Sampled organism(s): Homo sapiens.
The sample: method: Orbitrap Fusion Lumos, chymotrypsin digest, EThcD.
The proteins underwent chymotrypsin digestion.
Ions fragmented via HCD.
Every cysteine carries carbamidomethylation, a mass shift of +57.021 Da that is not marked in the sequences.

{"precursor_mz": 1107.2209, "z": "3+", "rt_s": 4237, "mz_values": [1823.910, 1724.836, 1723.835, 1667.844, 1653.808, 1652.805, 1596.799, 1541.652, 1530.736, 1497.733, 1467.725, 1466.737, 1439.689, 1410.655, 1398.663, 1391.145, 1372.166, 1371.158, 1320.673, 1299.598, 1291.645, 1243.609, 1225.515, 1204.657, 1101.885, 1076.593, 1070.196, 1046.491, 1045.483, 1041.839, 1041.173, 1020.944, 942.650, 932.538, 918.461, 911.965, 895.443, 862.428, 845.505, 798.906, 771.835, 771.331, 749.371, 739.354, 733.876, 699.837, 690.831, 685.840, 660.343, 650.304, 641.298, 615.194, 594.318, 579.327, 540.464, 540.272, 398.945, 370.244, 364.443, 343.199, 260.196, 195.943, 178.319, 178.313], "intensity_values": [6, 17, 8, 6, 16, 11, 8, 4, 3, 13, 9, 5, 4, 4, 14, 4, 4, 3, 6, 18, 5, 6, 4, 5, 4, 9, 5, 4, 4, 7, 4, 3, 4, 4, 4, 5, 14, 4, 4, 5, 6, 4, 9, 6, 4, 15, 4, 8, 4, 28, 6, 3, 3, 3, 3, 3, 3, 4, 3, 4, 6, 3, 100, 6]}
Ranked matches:
1. VVTAAHCGVTTSDVVVAGEFDQGSSSEKIQKL | 99%
Modified residues: only the fixed ones
Elemental formula: C141H231N39O51S
Theoretical neutral mass: 3318.6402 Da
Precursor mass error: +0.2 ppm
Cleavages seen: 17 of 31
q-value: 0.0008
Protein: Chymotrypsinogen A (P00766)
Residues: 52-83
Neutral mass: 3318.641 Da
Assignments: 260.196 = y2, 343.199 = VTAA internal, 370.244 = y3-H2O, 540.272 = b11-H2O 2+, 579.327 = b6, 594.318 = y11-NH3 2+, 641.298 = b13-H2O 2+, 650.304 = b13 2+, 660.343 = y12 2+, 690.831 = b14-H2O 2+, 699.837 = b14 2+, 733.876 = y13 2+, 739.354 = b7, 749.371 = b15 2+, 798.906 = b16 2+, 845.505 = y7, 862.428 = y16 2+, 895.443 = b9, 911.965 = y17 2+, 918.461 = b19-H2O 2+, 932.538 = y8, 1041.173 = y30 3+, 1076.593 = y10, 1204.657 = y11, 1299.598 = b13, 1371.158 = y26 2+, 1398.663 = b14, 1439.689 = y27 2+, 1466.737 = y13, 1497.733 = b15, 1530.736 = b30 2+, 1596.799 = b16, 1652.805 = y15, 1653.808 = y15 isotope, 1667.844 = b17, 1723.835 = y16